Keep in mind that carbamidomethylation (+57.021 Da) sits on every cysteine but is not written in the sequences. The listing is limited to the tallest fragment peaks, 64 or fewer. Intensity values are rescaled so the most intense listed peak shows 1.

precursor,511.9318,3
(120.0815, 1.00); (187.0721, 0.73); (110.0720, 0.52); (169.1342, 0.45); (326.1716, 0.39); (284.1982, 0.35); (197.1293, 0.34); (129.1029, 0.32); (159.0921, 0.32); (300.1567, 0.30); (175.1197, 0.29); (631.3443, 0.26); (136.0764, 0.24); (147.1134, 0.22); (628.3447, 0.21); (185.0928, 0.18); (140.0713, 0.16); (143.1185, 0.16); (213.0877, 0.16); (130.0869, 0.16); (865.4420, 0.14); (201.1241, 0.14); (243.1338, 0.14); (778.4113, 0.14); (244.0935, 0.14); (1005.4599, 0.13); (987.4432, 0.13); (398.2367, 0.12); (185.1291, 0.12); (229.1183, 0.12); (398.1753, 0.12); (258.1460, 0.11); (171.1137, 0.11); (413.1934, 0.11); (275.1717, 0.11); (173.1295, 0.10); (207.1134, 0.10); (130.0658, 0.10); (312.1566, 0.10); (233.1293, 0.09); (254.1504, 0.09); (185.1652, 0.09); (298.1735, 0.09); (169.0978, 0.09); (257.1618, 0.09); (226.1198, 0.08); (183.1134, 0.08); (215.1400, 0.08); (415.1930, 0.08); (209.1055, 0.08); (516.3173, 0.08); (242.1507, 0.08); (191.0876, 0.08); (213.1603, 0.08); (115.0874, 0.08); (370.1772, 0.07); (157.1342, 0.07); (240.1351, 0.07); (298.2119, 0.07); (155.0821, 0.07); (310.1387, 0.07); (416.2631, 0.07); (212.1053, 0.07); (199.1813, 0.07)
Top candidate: ETPVELSFDQIQK (99%)
Modifications: none | Elemental formula: C68H108N16O24 | Calculated mass: 1532.7722 Da | Mass error: +0.9 ppm | Bond coverage: 6 of 12 | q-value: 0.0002 | Organism: Streptomyces rimosus | Order not fixed by the main ion series: E1-L6, Q10-I11
Assignments: {"120.0815": "Imm-F", "129.1029": "y1-18", "130.0869": "y1-17", "147.1134": "y1", "213.0877": "b2-18", "257.1618": "y2-18", "258.1460": "y2-17", "275.1717": "y2", "300.1567": "a3", "310.1387": "b3-18", "326.1716": "PVE internal", "516.3173": "y4", "631.3443": "y5", "778.4113": "y6", "865.4420": "y7"}

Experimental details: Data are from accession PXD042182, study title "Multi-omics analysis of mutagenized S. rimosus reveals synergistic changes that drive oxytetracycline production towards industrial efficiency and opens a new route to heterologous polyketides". The biological source of the sample is Streptomyces rimosus subsp. rimosus. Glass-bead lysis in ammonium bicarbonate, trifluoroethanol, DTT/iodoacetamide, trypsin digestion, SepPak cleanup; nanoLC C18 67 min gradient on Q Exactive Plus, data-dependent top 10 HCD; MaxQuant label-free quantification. Recorded for this sample: material: cells. Digest: trypsin. The peak lists were processed by MaxQuant, which moves fragments of known charge to their 1+ m/z.